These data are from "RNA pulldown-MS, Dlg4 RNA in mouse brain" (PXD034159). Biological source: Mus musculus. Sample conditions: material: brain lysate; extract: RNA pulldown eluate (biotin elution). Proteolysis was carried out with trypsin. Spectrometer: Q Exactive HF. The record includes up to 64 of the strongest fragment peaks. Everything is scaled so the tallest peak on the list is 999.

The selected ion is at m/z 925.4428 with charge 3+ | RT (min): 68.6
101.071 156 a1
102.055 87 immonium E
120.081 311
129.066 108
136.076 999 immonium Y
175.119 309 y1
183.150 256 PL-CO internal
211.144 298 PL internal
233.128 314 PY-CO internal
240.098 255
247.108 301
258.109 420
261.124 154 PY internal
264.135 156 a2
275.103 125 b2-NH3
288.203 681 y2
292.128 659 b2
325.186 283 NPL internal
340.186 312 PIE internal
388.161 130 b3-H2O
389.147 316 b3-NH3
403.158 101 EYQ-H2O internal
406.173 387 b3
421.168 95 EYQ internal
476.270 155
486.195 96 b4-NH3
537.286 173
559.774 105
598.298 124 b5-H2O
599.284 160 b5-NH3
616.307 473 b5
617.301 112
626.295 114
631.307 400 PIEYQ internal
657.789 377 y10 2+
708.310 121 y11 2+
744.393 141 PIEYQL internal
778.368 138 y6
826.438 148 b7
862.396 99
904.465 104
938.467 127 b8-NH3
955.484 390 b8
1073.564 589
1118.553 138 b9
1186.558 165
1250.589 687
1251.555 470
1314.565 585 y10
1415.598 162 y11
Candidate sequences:
1. QYNPLPIEYQLTPYEM[Oxidation]LM[Oxidation]DDIR - 99%
Calculated mass: 2773.2979 Da; Mass error: +3.1 ppm; Bonds covered: 11 of 21; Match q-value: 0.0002